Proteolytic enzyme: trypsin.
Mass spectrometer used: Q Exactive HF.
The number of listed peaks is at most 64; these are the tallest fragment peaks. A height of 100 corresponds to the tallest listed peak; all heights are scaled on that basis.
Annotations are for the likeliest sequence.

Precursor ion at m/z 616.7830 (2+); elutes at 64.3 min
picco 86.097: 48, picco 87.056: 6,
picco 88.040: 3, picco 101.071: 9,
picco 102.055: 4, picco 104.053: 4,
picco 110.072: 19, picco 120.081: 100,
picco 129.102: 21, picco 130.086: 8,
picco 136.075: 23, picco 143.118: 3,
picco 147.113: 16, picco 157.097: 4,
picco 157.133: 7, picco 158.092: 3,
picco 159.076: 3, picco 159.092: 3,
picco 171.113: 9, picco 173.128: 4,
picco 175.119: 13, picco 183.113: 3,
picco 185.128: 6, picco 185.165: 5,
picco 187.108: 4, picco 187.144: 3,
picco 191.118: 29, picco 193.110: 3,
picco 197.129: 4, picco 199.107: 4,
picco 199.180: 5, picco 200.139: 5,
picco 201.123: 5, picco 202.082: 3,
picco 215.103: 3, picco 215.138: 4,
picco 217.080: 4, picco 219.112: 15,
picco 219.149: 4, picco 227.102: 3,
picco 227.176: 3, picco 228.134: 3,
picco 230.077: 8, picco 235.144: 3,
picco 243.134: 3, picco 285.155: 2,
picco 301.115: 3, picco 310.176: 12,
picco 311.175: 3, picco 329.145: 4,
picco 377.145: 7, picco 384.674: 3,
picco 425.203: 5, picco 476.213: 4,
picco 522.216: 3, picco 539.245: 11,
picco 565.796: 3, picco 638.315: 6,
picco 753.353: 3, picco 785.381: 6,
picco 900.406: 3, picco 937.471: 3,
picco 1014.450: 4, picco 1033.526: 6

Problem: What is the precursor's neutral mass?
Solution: Using (m/z − 1.00728) × 2, the mass is 1231.551 Da.

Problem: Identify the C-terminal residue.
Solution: Lysine [K].

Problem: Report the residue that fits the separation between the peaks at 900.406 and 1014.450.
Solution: The gap comes to 114.044. The residue that fits is asparagine (N), residue mass 114.043.

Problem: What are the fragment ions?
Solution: 147.113: y1+ | 310.176: y2+ | 425.203: y3+ | 539.245: y4+ | 638.315: y5+ | 785.381: y6+ | 900.406: y7+ | 1014.450: y8+ | 219.112: b2+ | 129.102: y1-H2O+ | 130.086: y1-NH3+ | 522.216: y4-NH3+ | 191.118: a2+ | 202.082: int. ND-CO | 230.077: int. ND | 301.115: int. AND | 329.145: int. VND | 377.145: int. NDF | 476.213: int. NDFV | 87.056: imm N | 88.040: imm D | 120.081: imm F | 136.075: imm Y

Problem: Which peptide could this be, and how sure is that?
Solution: FANDFVNDYK (0.99)

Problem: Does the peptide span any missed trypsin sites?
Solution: No site was missed.

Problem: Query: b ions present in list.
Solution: b2.

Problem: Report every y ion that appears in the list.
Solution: y1, y2, y3, y4, y5, y6, y7 and y8.

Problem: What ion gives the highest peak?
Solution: The ion imm F gives the peak at m/z 120.081; it corresponds to the immonium ion of phenylalanine.